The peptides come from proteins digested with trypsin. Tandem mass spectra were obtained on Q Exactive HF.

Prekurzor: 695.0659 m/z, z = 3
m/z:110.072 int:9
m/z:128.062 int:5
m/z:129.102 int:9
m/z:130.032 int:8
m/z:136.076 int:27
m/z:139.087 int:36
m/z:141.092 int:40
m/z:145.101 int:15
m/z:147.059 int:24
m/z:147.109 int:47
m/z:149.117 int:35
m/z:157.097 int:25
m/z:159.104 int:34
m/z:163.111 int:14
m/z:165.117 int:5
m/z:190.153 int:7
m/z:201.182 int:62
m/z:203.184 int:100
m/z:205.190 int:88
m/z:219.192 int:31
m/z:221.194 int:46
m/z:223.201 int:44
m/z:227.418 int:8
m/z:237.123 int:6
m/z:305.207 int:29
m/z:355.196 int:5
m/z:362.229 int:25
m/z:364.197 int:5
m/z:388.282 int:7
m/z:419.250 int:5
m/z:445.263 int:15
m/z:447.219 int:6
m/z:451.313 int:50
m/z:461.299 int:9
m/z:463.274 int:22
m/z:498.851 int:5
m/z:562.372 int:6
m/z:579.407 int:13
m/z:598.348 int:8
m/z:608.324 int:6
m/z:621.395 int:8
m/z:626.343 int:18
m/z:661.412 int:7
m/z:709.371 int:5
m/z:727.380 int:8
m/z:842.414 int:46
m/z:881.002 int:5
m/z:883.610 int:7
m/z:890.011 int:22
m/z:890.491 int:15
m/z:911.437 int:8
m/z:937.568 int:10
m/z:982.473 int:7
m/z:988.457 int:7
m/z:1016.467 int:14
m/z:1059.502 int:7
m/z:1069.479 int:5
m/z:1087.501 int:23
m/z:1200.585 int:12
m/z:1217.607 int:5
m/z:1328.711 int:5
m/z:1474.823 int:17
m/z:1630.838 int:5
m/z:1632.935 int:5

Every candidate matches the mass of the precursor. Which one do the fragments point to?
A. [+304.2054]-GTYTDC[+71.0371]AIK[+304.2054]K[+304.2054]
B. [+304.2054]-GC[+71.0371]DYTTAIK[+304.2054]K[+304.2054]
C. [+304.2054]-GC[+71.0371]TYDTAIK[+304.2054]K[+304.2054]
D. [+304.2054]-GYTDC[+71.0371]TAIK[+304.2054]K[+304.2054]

Candidate A. Per candidate, the matched b and y ions number 12 for A, 7 for B, 7 for C and 8 for D.

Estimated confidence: very likely, 90%
Peak labels: 451.313 (y1), 883.610 (y2), 498.851 (y3^2+), 621.395 (y5^2+), 362.229 (b1), 463.274 (b2), 626.343 (b3), 727.380 (b4), 842.414 (b5), 1016.467 (b6), 1087.501 (b7), 1200.585 (b8), 445.263 (b2-H2O), 608.324 (b3-H2O), 709.371 (b4-H2O), 1069.479 (b7-H2O), 598.348 (a3), 1059.502 (a7), 136.076 (imm Y)